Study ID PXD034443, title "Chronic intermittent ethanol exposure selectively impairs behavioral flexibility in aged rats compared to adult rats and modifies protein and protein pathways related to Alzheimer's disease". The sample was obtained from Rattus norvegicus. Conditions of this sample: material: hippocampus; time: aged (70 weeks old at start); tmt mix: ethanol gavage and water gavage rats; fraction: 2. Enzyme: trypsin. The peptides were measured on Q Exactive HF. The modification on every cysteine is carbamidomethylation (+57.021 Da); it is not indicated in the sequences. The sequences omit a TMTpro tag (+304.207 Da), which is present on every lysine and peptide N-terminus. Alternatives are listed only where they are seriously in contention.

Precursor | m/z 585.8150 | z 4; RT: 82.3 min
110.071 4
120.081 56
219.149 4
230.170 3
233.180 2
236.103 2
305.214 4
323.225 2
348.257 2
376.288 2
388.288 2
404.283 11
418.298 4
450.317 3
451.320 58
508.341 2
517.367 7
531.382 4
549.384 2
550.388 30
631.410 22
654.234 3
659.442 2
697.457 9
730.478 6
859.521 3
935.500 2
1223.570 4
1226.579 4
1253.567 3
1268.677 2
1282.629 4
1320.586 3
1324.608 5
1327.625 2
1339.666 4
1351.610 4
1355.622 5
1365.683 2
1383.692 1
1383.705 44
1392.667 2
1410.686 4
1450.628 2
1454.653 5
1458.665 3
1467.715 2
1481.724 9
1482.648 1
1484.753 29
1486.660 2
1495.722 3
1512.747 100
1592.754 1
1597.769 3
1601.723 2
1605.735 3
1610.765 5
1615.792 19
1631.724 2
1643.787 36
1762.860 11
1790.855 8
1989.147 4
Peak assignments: 120.081 [immonium F] | 305.214 [cleaved tag] | 376.288 [a1] | 404.283 [b1] | 451.320 [y1] | 517.367 [b2] | 550.388 [y2] | 631.410 [b3] | 697.457 [y3] | 730.478 [b4] | 859.521 [b5] | 1282.629 [y8] | 1365.683 [b10-H2O] | 1383.705 [b10] | 1392.667 [y9-H2O] | 1410.686 [y9] | 1481.724 [y10] | 1484.753 [a11] | 1495.722 [b11-NH3] | 1512.747 [b11] | 1592.754 [y11-H2O] | 1610.765 [y11] | 1615.792 [a12] | 1643.787 [b12] | 1762.860 [a13] | 1790.855 [b13]
Candidate: VLNVEAQSTDEMFVK with a sodium ion in place of a proton (+21.982 Da); the site is not settled
Conf.: 90%
Other contenders: -
From protein: Leukocyte surface antigen CD47 (Cd47, P97829) | Residues: 43-57 | Taxon: Rattus norvegicus | Measured neutral mass: 2339.231 Da